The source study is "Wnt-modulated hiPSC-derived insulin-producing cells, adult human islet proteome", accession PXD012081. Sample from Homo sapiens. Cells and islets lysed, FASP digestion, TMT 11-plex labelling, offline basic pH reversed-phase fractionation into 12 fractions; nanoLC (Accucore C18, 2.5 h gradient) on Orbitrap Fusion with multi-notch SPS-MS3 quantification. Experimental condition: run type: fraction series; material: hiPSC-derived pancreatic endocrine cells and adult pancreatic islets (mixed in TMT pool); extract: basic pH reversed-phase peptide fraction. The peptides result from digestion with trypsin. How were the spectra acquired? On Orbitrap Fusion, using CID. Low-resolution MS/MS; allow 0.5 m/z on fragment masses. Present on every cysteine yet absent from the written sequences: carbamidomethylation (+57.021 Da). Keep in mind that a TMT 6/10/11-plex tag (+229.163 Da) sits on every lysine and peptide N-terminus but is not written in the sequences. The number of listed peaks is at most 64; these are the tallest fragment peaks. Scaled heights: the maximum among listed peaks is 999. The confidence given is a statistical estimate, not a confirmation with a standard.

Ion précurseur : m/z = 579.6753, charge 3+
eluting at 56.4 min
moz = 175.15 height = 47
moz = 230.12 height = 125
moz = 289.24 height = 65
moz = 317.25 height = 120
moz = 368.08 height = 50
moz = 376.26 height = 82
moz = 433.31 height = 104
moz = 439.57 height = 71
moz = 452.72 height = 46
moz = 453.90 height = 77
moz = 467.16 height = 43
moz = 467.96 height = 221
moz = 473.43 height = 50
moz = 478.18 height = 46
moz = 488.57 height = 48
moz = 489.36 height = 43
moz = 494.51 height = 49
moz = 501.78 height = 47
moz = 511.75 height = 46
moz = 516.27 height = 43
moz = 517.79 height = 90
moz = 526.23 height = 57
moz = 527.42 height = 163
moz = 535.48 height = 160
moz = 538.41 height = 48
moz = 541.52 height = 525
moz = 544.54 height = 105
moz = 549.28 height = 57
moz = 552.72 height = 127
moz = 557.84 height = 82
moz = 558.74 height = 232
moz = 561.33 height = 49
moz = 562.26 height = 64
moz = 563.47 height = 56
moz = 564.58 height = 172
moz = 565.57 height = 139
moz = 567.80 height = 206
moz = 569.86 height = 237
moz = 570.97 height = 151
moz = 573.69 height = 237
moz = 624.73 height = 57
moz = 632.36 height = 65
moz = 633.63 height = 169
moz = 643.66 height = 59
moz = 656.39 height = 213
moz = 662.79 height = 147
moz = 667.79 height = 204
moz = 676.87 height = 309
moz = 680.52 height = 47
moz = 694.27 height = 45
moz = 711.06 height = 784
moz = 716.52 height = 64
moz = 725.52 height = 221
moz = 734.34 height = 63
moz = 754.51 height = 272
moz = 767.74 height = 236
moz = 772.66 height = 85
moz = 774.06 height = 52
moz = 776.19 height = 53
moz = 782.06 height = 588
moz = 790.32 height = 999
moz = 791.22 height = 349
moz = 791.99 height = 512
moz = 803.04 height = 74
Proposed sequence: SPYKFPSSPLR [0.99]
Modifications: only the fixed ones; Molecular formula: C76[13C]8H131N17[15N]2O20; Theoretical neutral mass: 1736.0027 Da; Precursor mass error: +0.8 ppm; Protein: Retinoblastoma-associated protein (RB1, P06400); Observed mass: 1736.004 Da; Stretches of unproven order: Y3-K4, P6-S7
Labelled peaks:
y1 175.15
y6 656.39
y9^2 662.79
y10^2 711.06
b1 317.25
b4^2 467.96
b5^2 541.52
b7^2 633.63
b8^2 676.87
b9^2 725.52
b10^2 782.06
a3 549.28
prec-H2O^3 573.69